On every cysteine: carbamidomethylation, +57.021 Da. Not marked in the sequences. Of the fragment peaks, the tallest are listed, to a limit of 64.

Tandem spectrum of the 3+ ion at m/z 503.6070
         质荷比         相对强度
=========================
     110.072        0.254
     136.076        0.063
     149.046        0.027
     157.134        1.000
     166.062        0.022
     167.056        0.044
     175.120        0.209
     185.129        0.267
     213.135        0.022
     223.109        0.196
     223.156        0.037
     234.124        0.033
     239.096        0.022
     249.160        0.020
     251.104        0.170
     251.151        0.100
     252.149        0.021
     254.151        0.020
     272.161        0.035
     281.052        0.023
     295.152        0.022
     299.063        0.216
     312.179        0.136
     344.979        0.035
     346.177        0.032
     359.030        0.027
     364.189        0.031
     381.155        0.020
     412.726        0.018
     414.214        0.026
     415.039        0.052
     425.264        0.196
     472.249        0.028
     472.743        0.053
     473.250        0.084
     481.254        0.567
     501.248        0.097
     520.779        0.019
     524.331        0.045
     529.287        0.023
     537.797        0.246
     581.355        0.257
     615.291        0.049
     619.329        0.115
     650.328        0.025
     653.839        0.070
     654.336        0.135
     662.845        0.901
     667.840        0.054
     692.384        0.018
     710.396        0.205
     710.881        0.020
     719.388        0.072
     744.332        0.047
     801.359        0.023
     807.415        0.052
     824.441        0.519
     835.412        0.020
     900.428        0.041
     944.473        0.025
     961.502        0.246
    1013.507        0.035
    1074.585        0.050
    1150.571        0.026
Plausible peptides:
#1 ALSYLHNQ(deam)GVIHR, probability 98%
Modifications: deamidation on Q8; Molecular formula: C67H105N21O19; Calculated monoisotopic mass: 1507.7896 Da; Share of listed intensity explained: 87%; From protein: Serine/threonine-protein kinase PAK 5 (PAK5, Q9P286); Protein positions: 555-567; Taxon: Homo sapiens; Measured neutral mass: 1507.799 Da
Matched peaks: 110.072 H immonium, 136.076 Y immonium, 157.134 a2, 175.120 y1, 185.129 b2, 213.135 y3^2, 223.109 internal-SY-CO, 223.156 internal-LH-CO, 251.104 internal-SY, 251.151 internal-LH, 254.151 b3-H2O, 272.161 b3, 295.152 y2-NH3, 312.179 y2, 346.177 internal-LSY-H2O, 364.189 internal-LSY, 381.155 internal-HNQ(deam), 412.726 y7^2, 414.214 internal-YLH, 425.264 y3, 472.743 y8-NH3^2, 481.254 y8^2, 501.248 internal-SYLH, 524.331 y4, 529.287 y9-NH3^2, 537.797 y9^2, 581.355 y5, 619.329 y10^2, 653.839 y11-H2O^2, 654.336 y11-NH3^2, 662.845 y11^2, 710.396 y6, 710.881 y12-NH3^2, 719.388 y12^2, 807.415 y7-NH3, 824.441 y7, 944.473 y8-NH3, 961.502 y8, 1074.585 y9

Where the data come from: Organism of origin: Homo sapiens. enzyme=trypsin. Fragmentation = HCD.